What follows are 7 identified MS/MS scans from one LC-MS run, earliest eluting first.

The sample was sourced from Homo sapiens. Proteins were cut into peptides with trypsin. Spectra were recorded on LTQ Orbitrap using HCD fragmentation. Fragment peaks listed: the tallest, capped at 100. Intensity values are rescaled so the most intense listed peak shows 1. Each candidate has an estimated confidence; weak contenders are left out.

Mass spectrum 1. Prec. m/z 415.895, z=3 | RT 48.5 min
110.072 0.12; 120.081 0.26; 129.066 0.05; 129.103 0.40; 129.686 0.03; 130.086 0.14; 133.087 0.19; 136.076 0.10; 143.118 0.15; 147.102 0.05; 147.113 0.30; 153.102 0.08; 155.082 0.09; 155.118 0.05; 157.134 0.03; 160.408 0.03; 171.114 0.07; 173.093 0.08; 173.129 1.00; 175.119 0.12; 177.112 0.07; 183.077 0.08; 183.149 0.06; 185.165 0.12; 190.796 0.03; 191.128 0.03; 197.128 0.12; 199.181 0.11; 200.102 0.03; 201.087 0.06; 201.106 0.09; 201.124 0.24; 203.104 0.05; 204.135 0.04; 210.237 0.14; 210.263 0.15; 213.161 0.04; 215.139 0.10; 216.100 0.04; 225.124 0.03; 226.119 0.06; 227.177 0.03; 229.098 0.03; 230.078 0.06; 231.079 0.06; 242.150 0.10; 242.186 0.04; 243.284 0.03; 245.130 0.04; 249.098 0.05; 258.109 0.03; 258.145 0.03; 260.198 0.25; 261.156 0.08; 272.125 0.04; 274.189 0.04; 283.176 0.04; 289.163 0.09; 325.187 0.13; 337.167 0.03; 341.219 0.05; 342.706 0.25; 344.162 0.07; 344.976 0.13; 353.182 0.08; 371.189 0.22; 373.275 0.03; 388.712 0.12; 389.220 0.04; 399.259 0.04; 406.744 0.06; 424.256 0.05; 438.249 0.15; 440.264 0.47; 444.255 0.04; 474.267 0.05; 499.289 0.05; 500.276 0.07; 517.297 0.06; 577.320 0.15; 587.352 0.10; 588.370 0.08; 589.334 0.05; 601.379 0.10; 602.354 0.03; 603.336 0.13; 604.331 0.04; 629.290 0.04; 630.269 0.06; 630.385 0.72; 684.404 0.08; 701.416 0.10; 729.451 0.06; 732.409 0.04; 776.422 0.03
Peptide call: EAGLVAQHPPAR [0.99]
Bonds covered: 7 of 11
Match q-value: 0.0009
Order taken from the database: E1-A2, A6-Q7, P9-A11
Peak assignments: H immonium = 110.072; a2 = 173.093; y1 = 175.119; b2-H2O = 183.077; b2 = 201.087; b3 = 258.109; y5(2+) = 289.163; b4-H2O = 353.182; b4 = 371.189; y7(2+) = 388.712; y8(2+) = 438.249; y4 = 440.264; y5 = 577.320; y7 = 776.422

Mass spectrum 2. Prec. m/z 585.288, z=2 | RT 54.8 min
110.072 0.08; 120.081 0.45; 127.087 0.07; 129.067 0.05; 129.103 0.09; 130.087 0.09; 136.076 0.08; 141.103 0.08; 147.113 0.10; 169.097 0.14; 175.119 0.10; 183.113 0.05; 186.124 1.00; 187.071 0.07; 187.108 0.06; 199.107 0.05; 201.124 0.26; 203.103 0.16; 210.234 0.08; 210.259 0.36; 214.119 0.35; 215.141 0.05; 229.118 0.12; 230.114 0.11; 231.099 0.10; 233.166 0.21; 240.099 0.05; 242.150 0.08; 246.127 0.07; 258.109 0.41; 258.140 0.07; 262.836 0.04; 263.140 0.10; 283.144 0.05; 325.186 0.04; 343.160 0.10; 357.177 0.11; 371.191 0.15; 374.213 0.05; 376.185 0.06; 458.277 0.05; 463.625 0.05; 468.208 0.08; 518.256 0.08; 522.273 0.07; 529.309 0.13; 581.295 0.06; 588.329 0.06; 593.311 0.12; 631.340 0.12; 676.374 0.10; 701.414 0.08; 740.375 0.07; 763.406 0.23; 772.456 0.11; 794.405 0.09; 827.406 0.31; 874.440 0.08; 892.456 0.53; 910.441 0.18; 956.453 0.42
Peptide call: NVESFASM(+15.99)LR [0.99]
Bonds covered: 6 of 9
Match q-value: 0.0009
Order taken from the database: N1-V2, S7-L9
Peak assignments: F immonium = 120.081; y1 = 175.119; a2 = 186.124; b2 = 214.119; b3 = 343.160; y4 = 522.273; y5-CH4SO = 529.309; y5 = 593.311; y6-CH4SO = 676.374; y6 = 740.375; y7-CH4SO = 763.406; y7 = 827.406; y8-CH4SO = 892.456; y8 = 956.453

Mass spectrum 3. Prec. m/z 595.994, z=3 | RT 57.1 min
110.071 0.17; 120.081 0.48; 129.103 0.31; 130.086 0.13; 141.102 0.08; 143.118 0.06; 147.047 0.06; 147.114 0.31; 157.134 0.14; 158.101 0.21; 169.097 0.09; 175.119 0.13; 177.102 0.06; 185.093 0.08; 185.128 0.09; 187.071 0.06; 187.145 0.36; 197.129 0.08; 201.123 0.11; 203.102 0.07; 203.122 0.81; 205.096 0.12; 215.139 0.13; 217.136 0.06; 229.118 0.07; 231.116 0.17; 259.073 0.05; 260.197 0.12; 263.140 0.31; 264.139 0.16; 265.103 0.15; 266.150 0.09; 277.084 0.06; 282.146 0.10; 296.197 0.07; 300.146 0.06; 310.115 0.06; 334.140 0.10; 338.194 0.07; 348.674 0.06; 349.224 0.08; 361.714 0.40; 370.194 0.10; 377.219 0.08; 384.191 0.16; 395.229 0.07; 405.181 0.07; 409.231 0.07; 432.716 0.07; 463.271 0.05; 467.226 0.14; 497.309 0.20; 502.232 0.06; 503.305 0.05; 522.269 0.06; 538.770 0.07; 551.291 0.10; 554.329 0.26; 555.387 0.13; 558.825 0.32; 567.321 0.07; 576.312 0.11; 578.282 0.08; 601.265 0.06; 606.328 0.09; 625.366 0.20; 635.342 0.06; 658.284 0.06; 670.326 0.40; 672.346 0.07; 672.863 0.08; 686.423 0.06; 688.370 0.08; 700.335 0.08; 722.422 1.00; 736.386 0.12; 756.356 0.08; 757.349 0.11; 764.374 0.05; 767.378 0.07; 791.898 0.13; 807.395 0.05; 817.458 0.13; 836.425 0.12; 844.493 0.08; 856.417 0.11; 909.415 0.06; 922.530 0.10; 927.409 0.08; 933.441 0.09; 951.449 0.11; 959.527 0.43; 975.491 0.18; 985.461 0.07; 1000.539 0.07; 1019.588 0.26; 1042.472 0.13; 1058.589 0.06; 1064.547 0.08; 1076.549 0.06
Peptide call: M(+15.99)EKPPAPPSLPAGPPGVK [0.99]
Bonds covered: 13 of 17
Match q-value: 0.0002
Order taken from the database: M1-E2, P14-V17
Peak assignments: y1-H2O = 129.103; y1-NH3 = 130.086; y1 = 147.114; b2-H2O = 259.073; internal-PPA = 266.150; b2 = 277.084; internal-PPS = 282.146; b5(2+) = 300.146; y8(2+) = 361.714; b7(2+) = 384.191; internal-PPSL = 395.229; b3 = 405.181; b8(2+) = 432.716; b9-H2O(2+) = 467.226; y5 = 497.309; b4 = 502.232; y6 = 554.329; y12(2+) = 558.825; b6-CH4SO = 606.328; y7 = 625.366; b6 = 670.326; y8 = 722.422; b7 = 767.378; y10 = 922.530; b9-H2O = 933.441; b9 = 951.449; b10-CH4SO = 1000.539; y11 = 1019.588; b10 = 1064.547

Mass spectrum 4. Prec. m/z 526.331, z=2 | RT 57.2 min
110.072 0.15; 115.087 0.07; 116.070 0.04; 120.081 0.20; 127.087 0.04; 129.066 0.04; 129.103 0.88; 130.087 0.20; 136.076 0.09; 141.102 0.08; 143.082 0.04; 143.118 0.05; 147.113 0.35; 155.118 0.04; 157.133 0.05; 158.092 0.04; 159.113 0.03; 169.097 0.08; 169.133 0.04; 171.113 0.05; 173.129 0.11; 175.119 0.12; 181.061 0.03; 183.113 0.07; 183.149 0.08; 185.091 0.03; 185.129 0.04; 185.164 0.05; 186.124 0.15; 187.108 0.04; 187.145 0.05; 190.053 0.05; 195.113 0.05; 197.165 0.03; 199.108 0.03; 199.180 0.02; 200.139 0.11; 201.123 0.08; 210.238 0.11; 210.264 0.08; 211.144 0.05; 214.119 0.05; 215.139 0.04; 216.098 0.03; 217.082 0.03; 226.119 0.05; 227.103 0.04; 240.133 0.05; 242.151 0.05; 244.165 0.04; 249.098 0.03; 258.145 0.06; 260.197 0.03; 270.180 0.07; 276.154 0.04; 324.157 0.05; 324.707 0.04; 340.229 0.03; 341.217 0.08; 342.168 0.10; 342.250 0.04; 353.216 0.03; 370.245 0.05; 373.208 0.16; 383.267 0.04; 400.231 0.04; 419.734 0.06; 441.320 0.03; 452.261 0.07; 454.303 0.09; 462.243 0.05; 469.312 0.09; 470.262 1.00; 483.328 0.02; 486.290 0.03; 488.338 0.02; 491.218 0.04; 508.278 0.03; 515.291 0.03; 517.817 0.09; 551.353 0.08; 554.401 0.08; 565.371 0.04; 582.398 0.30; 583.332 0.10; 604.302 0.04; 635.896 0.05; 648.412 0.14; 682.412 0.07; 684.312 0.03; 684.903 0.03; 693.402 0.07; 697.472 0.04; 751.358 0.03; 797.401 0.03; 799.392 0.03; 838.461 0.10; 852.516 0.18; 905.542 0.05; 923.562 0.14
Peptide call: KAGLVIPPEK [0.99]
Bonds covered: 8 of 9
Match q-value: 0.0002
Order taken from the database: G3-L4
Peak assignments: y1-H2O = 129.103; y1-NH3 = 130.087; y1 = 147.113; b2-NH3 = 183.113; b2 = 200.139; b3-NH3 = 240.133; internal-AGL = 242.151; y2-H2O = 258.145; internal-GLV = 270.180; y2 = 276.154; internal-PPE = 324.157; b7(2+) = 340.229; internal-AGLV = 341.217; a4 = 342.250; b4-NH3 = 353.216; b4 = 370.245; y3 = 373.208; internal-GLVI = 383.267; a5 = 441.320; b5 = 469.312; y4 = 470.262; precursor-NH3(2+) = 517.817; a6 = 554.401; b6-NH3 = 565.371; b6 = 582.398; y6 = 682.412; y8 = 852.516; b9 = 905.542; y9 = 923.562

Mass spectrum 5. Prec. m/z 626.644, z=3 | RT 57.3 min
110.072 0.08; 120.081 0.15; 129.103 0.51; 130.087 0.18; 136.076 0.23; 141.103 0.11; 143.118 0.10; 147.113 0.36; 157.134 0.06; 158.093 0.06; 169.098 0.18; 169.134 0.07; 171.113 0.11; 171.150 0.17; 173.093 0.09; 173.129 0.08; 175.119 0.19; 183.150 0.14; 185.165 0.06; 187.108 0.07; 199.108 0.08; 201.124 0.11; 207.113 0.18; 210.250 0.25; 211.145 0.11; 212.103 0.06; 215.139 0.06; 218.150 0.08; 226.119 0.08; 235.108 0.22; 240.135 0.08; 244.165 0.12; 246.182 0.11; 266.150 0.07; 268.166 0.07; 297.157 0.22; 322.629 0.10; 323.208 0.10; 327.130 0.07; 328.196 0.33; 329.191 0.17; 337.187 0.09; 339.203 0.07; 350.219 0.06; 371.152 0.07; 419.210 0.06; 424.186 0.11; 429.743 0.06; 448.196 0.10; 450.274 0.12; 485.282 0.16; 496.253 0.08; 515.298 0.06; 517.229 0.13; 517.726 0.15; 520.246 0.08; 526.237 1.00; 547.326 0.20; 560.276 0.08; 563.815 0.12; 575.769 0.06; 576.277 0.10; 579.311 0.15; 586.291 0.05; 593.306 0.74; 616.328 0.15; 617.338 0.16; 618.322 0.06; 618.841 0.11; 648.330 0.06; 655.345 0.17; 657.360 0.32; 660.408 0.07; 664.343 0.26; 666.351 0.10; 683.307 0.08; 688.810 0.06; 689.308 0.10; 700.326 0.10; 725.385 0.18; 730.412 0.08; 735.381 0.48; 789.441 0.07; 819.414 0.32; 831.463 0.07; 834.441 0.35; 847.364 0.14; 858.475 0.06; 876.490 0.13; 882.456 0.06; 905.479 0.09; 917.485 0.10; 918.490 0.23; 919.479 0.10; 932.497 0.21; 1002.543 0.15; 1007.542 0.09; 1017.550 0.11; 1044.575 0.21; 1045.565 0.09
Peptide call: NKVDENM(+15.99)VIDETLDVK [0.90]
Bonds covered: 7 of 15
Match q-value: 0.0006
Order taken from the database: N1-E5, D10-D14
Peak assignments: y1-H2O = 129.103; y1-NH3 = 130.087; y1 = 147.113; b2-NH3 = 226.119; y2 = 246.182; b7(2+) = 424.186; b5 = 586.291; b6-NH3 = 683.307; b6 = 700.326; y7 = 819.414; b7 = 847.364; y8 = 932.497

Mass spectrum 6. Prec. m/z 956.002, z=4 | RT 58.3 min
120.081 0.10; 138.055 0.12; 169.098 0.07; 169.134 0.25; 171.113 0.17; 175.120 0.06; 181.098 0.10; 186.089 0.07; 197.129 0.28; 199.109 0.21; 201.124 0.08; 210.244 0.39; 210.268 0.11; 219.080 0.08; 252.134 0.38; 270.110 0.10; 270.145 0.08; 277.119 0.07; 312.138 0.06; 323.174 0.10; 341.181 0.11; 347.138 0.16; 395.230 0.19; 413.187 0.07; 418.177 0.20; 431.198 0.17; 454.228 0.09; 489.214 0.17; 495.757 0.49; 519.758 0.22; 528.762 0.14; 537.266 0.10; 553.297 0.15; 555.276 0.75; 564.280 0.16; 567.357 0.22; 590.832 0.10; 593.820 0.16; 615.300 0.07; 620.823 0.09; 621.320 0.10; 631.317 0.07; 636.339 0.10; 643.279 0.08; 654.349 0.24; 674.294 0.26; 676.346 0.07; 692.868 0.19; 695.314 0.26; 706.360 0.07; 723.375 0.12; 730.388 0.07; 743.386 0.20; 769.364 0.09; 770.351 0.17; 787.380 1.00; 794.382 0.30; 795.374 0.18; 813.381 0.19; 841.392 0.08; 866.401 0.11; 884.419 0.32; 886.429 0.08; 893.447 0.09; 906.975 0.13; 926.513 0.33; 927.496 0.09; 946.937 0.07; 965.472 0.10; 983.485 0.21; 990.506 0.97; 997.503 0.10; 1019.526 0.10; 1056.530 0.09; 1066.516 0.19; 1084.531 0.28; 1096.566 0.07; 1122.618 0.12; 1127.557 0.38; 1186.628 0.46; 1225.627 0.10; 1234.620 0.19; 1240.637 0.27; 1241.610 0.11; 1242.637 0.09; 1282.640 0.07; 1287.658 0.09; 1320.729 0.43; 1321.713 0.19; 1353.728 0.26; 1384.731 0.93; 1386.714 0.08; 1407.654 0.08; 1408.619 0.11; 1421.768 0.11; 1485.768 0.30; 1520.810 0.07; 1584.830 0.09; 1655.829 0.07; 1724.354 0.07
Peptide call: AM(+15.99)QAAGQIPATALLPTMTPDGLAVTPTPVPVVGSQM(+15.99)TR [0.99]
Bonds covered: 22 of 37
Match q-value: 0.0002
Order taken from the database: A1-M2, G6-Q7, A10-T11, P15-T18, P19-A23, P28-V29, G33-T37
Peak assignments: internal-PA = 169.098; internal-PV-CO = 169.134; internal-GL = 171.113; y1 = 175.120; internal-PT-H2O = 181.098; internal-GQ = 186.089; internal-PV = 197.129; internal-PT = 199.109; internal-VT = 201.124; b2 = 219.080; internal-PAT-H2O = 252.134; internal-PDG = 270.110; internal-PAT = 270.145; internal-PATA = 341.181; b3 = 347.138; internal-PTPV = 395.230; b4 = 418.177; internal-PTMT = 431.198; internal-PDGLA = 454.228; b5 = 489.214; y9(2+) = 495.757; internal-PDGLAV = 553.297; y11(2+) = 593.820; y6-CH4SO = 631.317; internal-PTMTPD = 643.279; b7 = 674.294; y13(2+) = 692.868; y6 = 695.314; b8-CH4SO = 723.375; y7-CH4SO = 730.388; y14(2+) = 743.386; b8-H2O = 769.364; b8-NH3 = 770.351; b8 = 787.380; y7 = 794.382; b9 = 884.419; y8 = 893.447; y9-CH4SO = 926.513; y9 = 990.506; y20(2+) = 1019.526; b11 = 1056.530; b12 = 1127.557; y11 = 1186.628; y24-H2O(2+) = 1225.627; y24(2+) = 1234.620; b13 = 1240.637; y25-NH3(2+) = 1282.640; y12 = 1287.658; y13-CH4SO = 1320.729; b14 = 1353.728; y13 = 1384.731; y14-CH4SO = 1421.768; y14 = 1485.768; y15 = 1584.830

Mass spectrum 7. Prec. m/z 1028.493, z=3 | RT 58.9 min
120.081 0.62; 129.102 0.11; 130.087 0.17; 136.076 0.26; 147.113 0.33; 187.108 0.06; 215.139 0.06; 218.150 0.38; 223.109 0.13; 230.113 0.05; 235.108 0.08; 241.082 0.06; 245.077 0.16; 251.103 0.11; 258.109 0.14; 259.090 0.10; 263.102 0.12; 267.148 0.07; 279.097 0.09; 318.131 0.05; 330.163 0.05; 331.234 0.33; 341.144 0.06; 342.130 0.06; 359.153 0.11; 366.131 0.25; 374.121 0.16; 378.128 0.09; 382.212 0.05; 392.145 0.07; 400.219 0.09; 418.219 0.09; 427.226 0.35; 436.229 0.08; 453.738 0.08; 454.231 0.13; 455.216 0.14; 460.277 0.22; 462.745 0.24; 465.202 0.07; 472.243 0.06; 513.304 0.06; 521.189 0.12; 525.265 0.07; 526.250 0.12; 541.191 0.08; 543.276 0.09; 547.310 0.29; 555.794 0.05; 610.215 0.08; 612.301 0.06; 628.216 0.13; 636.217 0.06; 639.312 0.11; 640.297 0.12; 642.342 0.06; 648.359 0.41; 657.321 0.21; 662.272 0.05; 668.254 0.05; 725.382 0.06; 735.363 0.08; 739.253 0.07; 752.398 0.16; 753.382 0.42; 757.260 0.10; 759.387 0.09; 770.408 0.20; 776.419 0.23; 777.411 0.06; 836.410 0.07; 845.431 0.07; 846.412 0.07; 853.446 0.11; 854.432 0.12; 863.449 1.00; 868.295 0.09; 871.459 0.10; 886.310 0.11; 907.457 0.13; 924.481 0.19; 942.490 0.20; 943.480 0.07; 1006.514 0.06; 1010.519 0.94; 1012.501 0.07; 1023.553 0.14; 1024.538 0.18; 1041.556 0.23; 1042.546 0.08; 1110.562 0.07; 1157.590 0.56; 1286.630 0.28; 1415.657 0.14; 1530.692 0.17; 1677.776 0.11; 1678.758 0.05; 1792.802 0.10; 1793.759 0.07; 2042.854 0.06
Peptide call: QETLANITAVSYDFDEEFFSQTSELAK [0.99]
Bonds covered: 24 of 26
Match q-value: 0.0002
Order taken from the database: Q1-E2, S11-Y12
Peak assignments: F immonium = 120.081; y1-H2O = 129.102; y1-NH3 = 130.087; Y immonium = 136.076; y1 = 147.113; internal-VS = 187.108; internal-TL = 215.139; y2 = 218.150; internal-SY-CO = 223.109; a2 = 230.113; internal-FS = 235.108; b2-NH3 = 241.082; internal-DE = 245.077; internal-SY = 251.103; b2 = 258.109; internal-DF = 263.102; internal-YD = 279.097; internal-TSE = 318.131; y3 = 331.234; b3-H2O = 341.144; b3-NH3 = 342.130; b3 = 359.153; internal-SYD = 366.131; internal-DEE = 374.121; internal-DFD = 378.128; internal-FDE = 392.145; internal-TLAN = 400.219; b4-H2O = 454.231; b4-NH3 = 455.216; y4 = 460.277; internal-VSYD = 465.202; b4 = 472.243; internal-FDEE = 521.189; b5-H2O = 525.265; b5-NH3 = 526.250; internal-YDFD = 541.191; b5 = 543.276; y5 = 547.310; b6-H2O = 639.312; b6-NH3 = 640.297; y6 = 648.359; b6 = 657.321; b7-H2O = 752.398; b7-NH3 = 753.382; y7-NH3 = 759.387; b7 = 770.408; y7 = 776.419; y8-H2O = 845.431; y8-NH3 = 846.412; b8-H2O = 853.446; b8-NH3 = 854.432; y8 = 863.449; b8 = 871.459; b9-H2O = 924.481; b9 = 942.490; y9 = 1010.519; b10-H2O = 1023.553; b10-NH3 = 1024.538; b10 = 1041.556; y10 = 1157.590; y11 = 1286.630; y12 = 1415.657; y13 = 1530.692; y14 = 1677.776; y15 = 1792.802